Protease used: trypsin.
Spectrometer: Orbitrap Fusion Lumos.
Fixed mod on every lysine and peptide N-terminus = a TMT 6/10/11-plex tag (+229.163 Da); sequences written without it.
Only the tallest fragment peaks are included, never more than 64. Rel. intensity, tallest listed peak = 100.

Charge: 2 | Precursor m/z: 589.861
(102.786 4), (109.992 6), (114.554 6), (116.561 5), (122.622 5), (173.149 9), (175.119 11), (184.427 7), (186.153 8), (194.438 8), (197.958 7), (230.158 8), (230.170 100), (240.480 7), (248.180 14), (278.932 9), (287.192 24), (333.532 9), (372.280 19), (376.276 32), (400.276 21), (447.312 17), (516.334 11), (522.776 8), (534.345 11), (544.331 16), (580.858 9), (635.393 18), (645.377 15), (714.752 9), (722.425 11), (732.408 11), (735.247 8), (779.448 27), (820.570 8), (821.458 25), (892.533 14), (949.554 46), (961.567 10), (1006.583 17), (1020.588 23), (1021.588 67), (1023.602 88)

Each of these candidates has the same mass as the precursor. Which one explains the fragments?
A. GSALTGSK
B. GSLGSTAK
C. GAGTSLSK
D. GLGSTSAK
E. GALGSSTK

D
Ion matches (b and y): 3 for A, 7 for B, 3 for C, 12 for D and 3 for E.

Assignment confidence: high
What each peak is:
376.276: y1
447.312: y2
534.345: y3
635.393: y4
722.425: y5
779.448: y6
892.533: y7
287.192: b1
400.276: b2
544.331: b4
645.377: b5
732.408: b6
516.334: y3-H2O
372.280: a2
580.858: prec-H2O²⁺
230.170: tag ion